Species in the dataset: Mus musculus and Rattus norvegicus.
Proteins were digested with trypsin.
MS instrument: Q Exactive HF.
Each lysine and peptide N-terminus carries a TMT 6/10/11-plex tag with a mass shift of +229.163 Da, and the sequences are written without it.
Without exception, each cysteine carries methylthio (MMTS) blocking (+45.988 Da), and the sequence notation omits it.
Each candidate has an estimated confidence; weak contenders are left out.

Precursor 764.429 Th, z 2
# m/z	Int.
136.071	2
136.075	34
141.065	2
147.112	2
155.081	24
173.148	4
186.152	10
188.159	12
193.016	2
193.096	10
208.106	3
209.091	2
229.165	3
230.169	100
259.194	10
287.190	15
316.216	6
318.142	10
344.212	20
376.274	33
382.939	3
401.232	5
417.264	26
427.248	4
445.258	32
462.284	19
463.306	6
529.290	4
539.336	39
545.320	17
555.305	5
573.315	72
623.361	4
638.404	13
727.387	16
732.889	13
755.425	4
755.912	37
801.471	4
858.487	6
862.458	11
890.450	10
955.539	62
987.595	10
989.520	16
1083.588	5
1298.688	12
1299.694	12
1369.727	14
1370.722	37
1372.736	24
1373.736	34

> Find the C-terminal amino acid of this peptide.
K, that is, lysine.

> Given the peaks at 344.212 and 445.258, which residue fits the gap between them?
Spacing 101.046 -> threonine (T), residue mass 101.048.

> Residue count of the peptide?
Residues: 10.

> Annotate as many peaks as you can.
m/z 376.27: y1 +K
m/z 539.34: y2 +Y
m/z 638.40: y3 +V
m/z 801.47: y4 +Y
m/z 858.49: y5 +G
m/z 955.54: y6 +P
m/z 1083.59: y7 +Q
m/z 287.19: b1 +G
m/z 344.21: b2 +G
m/z 445.26: b3 +T
m/z 573.32: b4 +Q
m/z 727.39: b6 +PG
m/z 890.45: b7 +Y
m/z 989.52: b8 +V
m/z 427.25: b3-H2O
m/z 555.31: b4-H2O
m/z 259.19: a1
m/z 316.22: a2
m/z 417.26: a3
m/z 545.32: a4
m/z 862.46: a7
m/z 755.43: prec-H2O^2
m/z 755.91: prec-NH3^2
m/z 155.08: int PG
m/z 318.14: int PGY
m/z 136.08: Y immonium
m/z 230.17: intact tag

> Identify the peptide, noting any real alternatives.
  GGTQPGYVYK	high

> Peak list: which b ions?
b1, b2, b3, b4, b6, b7 and b8.

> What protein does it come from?
Rho guanine nucleotide exchange factor 25 (Arhgef25, Q6P720, Rattus norvegicus), residues 439 to 448.

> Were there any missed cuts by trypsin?
Missed sites: 0.